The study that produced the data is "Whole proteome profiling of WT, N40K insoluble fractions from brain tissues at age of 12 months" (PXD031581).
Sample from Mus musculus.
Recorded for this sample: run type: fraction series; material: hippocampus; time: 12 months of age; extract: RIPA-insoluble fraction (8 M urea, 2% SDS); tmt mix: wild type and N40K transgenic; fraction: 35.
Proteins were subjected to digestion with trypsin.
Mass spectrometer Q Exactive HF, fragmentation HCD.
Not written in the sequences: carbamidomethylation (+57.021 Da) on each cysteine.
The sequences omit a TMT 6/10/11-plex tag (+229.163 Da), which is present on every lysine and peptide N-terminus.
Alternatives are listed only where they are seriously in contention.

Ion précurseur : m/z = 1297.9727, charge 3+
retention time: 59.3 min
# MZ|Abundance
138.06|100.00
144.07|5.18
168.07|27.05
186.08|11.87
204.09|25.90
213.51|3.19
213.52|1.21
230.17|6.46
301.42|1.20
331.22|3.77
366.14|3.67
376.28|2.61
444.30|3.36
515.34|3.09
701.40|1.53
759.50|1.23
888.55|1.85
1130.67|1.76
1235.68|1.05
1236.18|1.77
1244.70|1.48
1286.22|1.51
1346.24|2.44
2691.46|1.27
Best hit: unknown